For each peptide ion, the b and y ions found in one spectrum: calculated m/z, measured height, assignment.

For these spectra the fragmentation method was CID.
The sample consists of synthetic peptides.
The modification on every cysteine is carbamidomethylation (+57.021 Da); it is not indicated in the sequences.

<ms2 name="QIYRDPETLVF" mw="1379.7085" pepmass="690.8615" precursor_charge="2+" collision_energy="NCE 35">
<mass>242.150 265.155 378.239 387.201 405.213 451.722 479.286 502.246 558.788 561.314 570.290 608.322 608.329 626.832 676.341 705.382 773.394 820.409 902.437 976.510 1003.484 1116.568 1139.573 1215.637 1252.657</mass>
<height>2 4 1 1 1 1 3 6 52 2 1 100 100 18 4 2 1 1 2 1 2 10 2 1 3</height>
<ann>"b2" "y2" "y3" "b6²⁺" "b3" "b7²⁺" "y4" "b8²⁺" "b9²⁺" "b4" "y9²⁺" "b10²⁺" "y5" "y10²⁺" "b5" "y6" "b6" "y7" "b7" "y8" "b8" "b9" "y9" "b10" "y10"</ann>
</ms2>

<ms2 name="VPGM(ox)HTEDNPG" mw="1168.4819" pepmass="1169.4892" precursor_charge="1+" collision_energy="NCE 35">
<mass>538.244 639.292 768.334 769.311 883.361 916.346 973.368 997.404 1070.421 1094.457</mass>
<height>2 4 8 8 50 12 31 100 12 5</height>
<ann>"b5" "b6" "b7" "y7" "b8" "y8" "y9" "b9" "y10" "b10"</ann>
</ms2>

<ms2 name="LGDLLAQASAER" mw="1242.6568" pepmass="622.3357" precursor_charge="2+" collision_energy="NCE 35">
<mass>175.119 286.140 304.162 366.685 375.199 399.224 423.227 462.231 479.769 512.308 533.268 537.283 565.794 583.345 661.326 711.404 732.363 782.441 845.448 869.473 940.510 958.532 1069.552 1073.559 1130.580</mass>
<height>1 13 5 1 19 18 1 34 1 39 33 3 2 23 42 17 100 19 34 11 4 5 5 2 2</height>
<ann>"y1" "b3" "y2" "y7²⁺" "y3" "b4" "y8²⁺" "y4" "y9²⁺" "b5" "y5" "y10²⁺" "y11²⁺" "b6" "y6" "b7" "y7" "b8" "y8" "b9" "b10" "y9" "b11" "y10" "y11"</ann>
</ms2>

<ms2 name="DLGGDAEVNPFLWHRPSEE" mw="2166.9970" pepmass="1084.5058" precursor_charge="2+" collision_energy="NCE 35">
<mass>343.161 364.135 458.188 461.188 529.225 617.289 649.320 658.268 706.341 754.348 757.336 776.365 820.397 854.416 855.915 871.379 902.942 913.429 940.427 946.458 968.432 970.450 1010.979 1026.992 1053.511 1115.500 1200.580 1228.584 1297.632 1411.675 1414.664 1510.744 1551.723 1639.786 1707.824 1710.823 1804.877 1825.850 1882.872</mass>
<height>3 1 3 15 5 33 4 10 4 60 12 1 6 15 55 9 2 6 92 6 3 29 32 74 33 7 8 16 100 57 13 25 22 5 24 2 1 1 1</height>
<ann>"b4" "y3" "b5" "y4" "b6" "y5" "y10²⁺" "b7" "y11²⁺" "y6" "b8" "b14²⁺" "y13²⁺" "b15²⁺" "y14²⁺" "b9" "b16²⁺" "y15²⁺" "y7" "b17²⁺" "b10" "y17²⁺" "b18²⁺" "y18²⁺" "y8" "b11" "y9" "b12" "y10" "y11" "b13" "y12" "b14" "y13" "b15" "y14" "b16" "y15" "y16"</ann>
</ms2>

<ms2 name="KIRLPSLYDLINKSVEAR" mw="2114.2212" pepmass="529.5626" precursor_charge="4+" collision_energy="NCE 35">
<mass>171.129 175.119 188.103 203.480 230.470 232.490 237.637 242.186 246.156 256.189 268.484 270.185 281.153 304.716 324.539 345.201 348.232 375.199 382.216 398.287 400.576 402.222 404.774 436.570 458.764 474.265 474.267 476.285 486.305 503.275 511.371 515.306 518.984 535.626 543.819 547.994 561.299 572.820 573.321 600.361 625.355 654.351 656.903 689.394 695.456 710.893 713.924 754.409 777.972 802.936 803.437 808.540 821.488 859.478 871.022 916.521 935.543 937.528 971.604 1029.605 1086.631 1144.632 1199.715 1312.799 1426.842</mass>
<height>1 5 1 1 1 1 1 1 60 1 1 2 3 2 1 9 3 26 14 2 1 25 13 11 16 32 32 3 12 3 12 95 8 44 35 10 100 34 44 62 32 42 72 18 2 15 35 10 16 2 25 8 3 2 8 2 1 1 2 1 1 1 1 1 1</height>
<ann>"b4³⁺" "y1" "y3²⁺" "b5³⁺" "y6³⁺" "b6³⁺" "y4²⁺" "b2" "y2" "b4²⁺" "y7³⁺" "b7³⁺" "y5²⁺" "b5²⁺" "b8³⁺" "y6²⁺" "b6²⁺" "y3" "y10³⁺" "b3" "b10³⁺" "y7²⁺" "b7²⁺" "y11³⁺" "y8²⁺" "y12³⁺" "y4" "b12³⁺" "b8²⁺" "y13³⁺" "b4" "y9²⁺" "b13³⁺" "y14³⁺" "b9²⁺" "b14³⁺" "y5" "y10²⁺" "y15³⁺" "b10²⁺" "y16³⁺" "y11²⁺" "b11²⁺" "y6" "b6" "y12²⁺" "b12²⁺" "y13²⁺" "b13²⁺" "y14²⁺" "y7" "b7" "b14²⁺" "y15²⁺" "b15²⁺" "y8" "b16²⁺" "y16²⁺" "b8" "y9" "b9" "y10" "b10" "b11" "b12"</ann>
</ms2>

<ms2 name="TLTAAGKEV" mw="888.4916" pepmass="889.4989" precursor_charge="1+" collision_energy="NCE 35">
<mass>316.187 375.224 387.224 432.245 458.261 503.282 515.282 574.320 643.377 675.367 772.420 788.451</mass>
<height>1 6 2 15 11 10 9 10 26 18 100 1</height>
<ann>"b3" "y3" "b4" "y4" "b5" "y5" "b6" "y6" "b7" "y7" "b8" "y8"</ann>
</ms2>

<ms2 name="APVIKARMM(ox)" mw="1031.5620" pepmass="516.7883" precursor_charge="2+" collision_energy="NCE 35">
<mass>166.053 169.097 255.176 268.166 290.694 297.094 326.667 368.745 381.250 383.209 434.265 453.195 481.270 509.345 524.232 580.382 652.327 736.483 765.411 864.479 867.523 961.532</mass>
<height>5 19 1 39 1 5 9 9 35 22 12 19 97 5 55 9 100 10 92 26 8 1</height>
<ann>"y1" "b2" "b5²⁺" "b3" "b6²⁺" "y2" "y5²⁺" "b7²⁺" "b4" "y6²⁺" "b8²⁺" "y3" "y8²⁺" "b5" "y4" "b6" "y5" "b7" "y6" "y7" "b8" "y8"</ann>
</ms2>

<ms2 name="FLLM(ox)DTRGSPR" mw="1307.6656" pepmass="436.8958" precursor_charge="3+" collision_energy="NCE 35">
<mass>175.119 180.106 261.160 272.172 286.667 337.191 359.204 374.244 394.704 416.225 447.231 468.222 519.258 521.279 524.764 567.784 572.326 581.306 636.306 673.374 737.354 788.401 1048.520</mass>
<height>1 1 9 1 1 32 1 1 2 2 1 7 1 1 100 1 1 6 10 1 1 1 1</height>
<ann>"y1" "y3²⁺" "b2" "y2" "y5²⁺" "y6²⁺" "y3" "b3" "y7²⁺" "y4" "b7²⁺" "y8²⁺" "b9²⁺" "b4" "y9²⁺" "b10²⁺" "y5" "y10²⁺" "b5" "y6" "b6" "y7" "y9"</ann>
</ms2>

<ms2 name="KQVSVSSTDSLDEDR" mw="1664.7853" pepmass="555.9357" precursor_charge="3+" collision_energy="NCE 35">
<mass>175.119 178.618 210.098 222.134 257.161 267.611 290.146 315.184 324.153 356.229 358.701 367.669 409.224 419.188 425.183 443.261 466.738 475.707 510.254 519.223 534.215 542.330 566.796 612.273 624.309 629.362 647.299 655.789 688.831 705.323 716.394 734.332 746.344 769.352 817.441 849.358 932.468 950.406 1019.500 1037.438 1132.584 1310.571</mass>
<height>6 1 1 1 2 1 4 5 5 8 4 6 5 13 12 7 21 7 34 15 100 17 23 4 19 9 17 6 7 6 8 22 12 7 8 10 6 2 5 1 1 1</height>
<ann>"y1" "b3²⁺" "y3²⁺" "b4²⁺" "b2" "y4²⁺" "y2" "b6²⁺" "y5²⁺" "b3" "b7²⁺" "y6²⁺" "b8²⁺" "y3" "y7²⁺" "b4" "b9²⁺" "y8²⁺" "b10²⁺" "y9²⁺" "y4" "b5" "b11²⁺" "y11²⁺" "b12²⁺" "b6" "y5" "y12²⁺" "b13²⁺" "y13²⁺" "b7" "y6" "b14²⁺" "y14²⁺" "b8" "y7" "b9" "y8" "b10" "y9" "b11" "y12"</ann>
</ms2>

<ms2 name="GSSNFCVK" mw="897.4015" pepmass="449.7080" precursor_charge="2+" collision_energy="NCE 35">
<mass>145.061 147.113 232.093 246.181 277.144 334.165 346.136 377.681 406.212 421.197 493.204 553.280 653.235 667.323 752.303 754.355 841.387</mass>
<height>10 33 6 18 3 3 24 100 53 20 8 89 6 49 36 57 1</height>
<ann>"b2" "y1" "b3" "y2" "y4²⁺" "y5²⁺" "b4" "y6²⁺" "y3" "y7²⁺" "b5" "y4" "b6" "y5" "b7" "y6" "y7"</ann>
</ms2>

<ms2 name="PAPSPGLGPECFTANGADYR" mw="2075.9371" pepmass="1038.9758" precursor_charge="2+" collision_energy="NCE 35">
<mass>338.182 353.182 450.235 453.209 507.256 524.246 581.268 620.340 652.272 677.362 695.311 700.799 729.309 766.348 774.414 785.851 814.362 862.888 867.396 903.457 906.404 954.931 990.449 1014.464 1063.488 1174.495 1210.556 1303.537 1311.604 1382.641 1400.590 1457.611 1496.684 1553.705 1570.695 1624.742 1627.717 1724.770 1739.769 1811.802 1902.833 1908.854</mass>
<height>12 2 1 1 1 1 3 3 1 3 3 1 2 4 1 2 1 81 5 2 4 100 9 3 1 5 2 1 1 2 12 21 1 1 2 1 2 9 12 1 1 1</height>
<ann>"y2" "b4" "b5" "y3" "b6" "y4" "y5" "b7" "y11²⁺" "b8" "y6" "y12²⁺" "y13²⁺" "y7" "b9" "y14²⁺" "y15²⁺" "y16²⁺" "y8" "b10" "y17²⁺" "y18²⁺" "y19²⁺" "y9" "b11" "y10" "b12" "y11" "b13" "b14" "y12" "y13" "b15" "b16" "y14" "b17" "y15" "y16" "b18" "y17" "b19" "y18"</ann>
</ms2>

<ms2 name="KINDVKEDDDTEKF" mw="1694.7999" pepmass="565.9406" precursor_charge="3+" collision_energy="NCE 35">
<mass>166.086 178.618 212.116 236.132 242.186 285.666 294.181 349.713 356.229 377.666 423.224 471.256 471.748 524.271 570.325 586.775 637.299 639.298 670.796 698.420 701.820 727.818 754.325 765.868 784.360 827.462 869.352 942.489 998.395 1057.516 1126.490 1172.543 1225.558 1273.591 1340.585 1402.633 1454.628</mass>
<height>4 1 1 1 3 1 13 1 3 1 4 100 100 22 20 20 5 20 6 12 36 38 15 51 57 2 16 2 24 2 4 3 1 1 1 3 1</height>
<ann>"y1" "b3²⁺" "y3²⁺" "b4²⁺" "b2" "b5²⁺" "y2" "b6²⁺" "b3" "y6²⁺" "y3" "b4" "b8²⁺" "y4" "b5" "b10²⁺" "b11²⁺" "y5" "y11²⁺" "b6" "b12²⁺" "y12²⁺" "y6" "b13²⁺" "y13²⁺" "b7" "y7" "b8" "y8" "b9" "y9" "b10" "y10" "b11" "y11" "b12" "y12"</ann>
</ms2>

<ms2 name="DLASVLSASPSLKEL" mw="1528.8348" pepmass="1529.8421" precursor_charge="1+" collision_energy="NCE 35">
<mass>486.256 502.324 589.356 599.340 686.372 686.408 757.409 773.440 844.441 844.477 931.509 941.494 1028.526 1044.594 1141.610 1143.662 1230.694 1269.705 1301.731 1398.747 1414.815</mass>
<height>1 2 2 4 79 79 3 49 23 23 41 2 3 33 6 13 19 4 15 100 60</height>
<ann>"b5" "y4" "y5" "b6" "b7" "y6" "b8" "y7" "b9" "y8" "y9" "b10" "b11" "y10" "b12" "y11" "y12" "b13" "y13" "b14" "y14"</ann>
</ms2>